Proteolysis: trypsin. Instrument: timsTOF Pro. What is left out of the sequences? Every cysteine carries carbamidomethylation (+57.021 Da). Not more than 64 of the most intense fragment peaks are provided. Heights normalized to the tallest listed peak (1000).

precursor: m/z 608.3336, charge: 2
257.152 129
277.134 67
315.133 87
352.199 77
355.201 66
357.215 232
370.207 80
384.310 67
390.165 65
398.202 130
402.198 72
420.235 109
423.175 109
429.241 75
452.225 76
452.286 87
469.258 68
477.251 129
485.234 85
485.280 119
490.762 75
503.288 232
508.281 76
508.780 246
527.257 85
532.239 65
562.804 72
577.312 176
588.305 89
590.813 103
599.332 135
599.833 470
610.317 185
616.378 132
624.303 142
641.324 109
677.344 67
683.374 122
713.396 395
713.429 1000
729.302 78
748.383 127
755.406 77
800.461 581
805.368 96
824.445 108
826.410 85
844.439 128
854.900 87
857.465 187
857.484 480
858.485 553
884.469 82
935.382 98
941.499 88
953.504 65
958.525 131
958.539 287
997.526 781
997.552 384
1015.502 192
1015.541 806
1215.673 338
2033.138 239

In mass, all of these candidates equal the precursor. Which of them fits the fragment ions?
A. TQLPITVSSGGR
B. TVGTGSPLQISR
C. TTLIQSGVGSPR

B, TVGTGSPLQISR. Looking at matched b and y ions, we get 0 for A, 11 for B and 2 for C.

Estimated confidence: 99%
Annotated peaks: 503.288 y4, 616.378 y5, 713.429 y6, 357.215 y6^2+, 800.461 y7, 857.484 y8, 429.241 y8^2+, 958.525 y9, 1015.541 y10, 508.281 y10^2+, 713.396 b8, 485.280 y4-H2O, 420.235 y8-H2O^2+, 941.499 y9-NH3, 997.552 y10-H2O, 398.202 b5-H2O, 485.234 b6-H2O, 599.332 prec-H2O^2+, 599.833 prec-NH3^2+, 1215.673 prec, 452.286 internal PLQI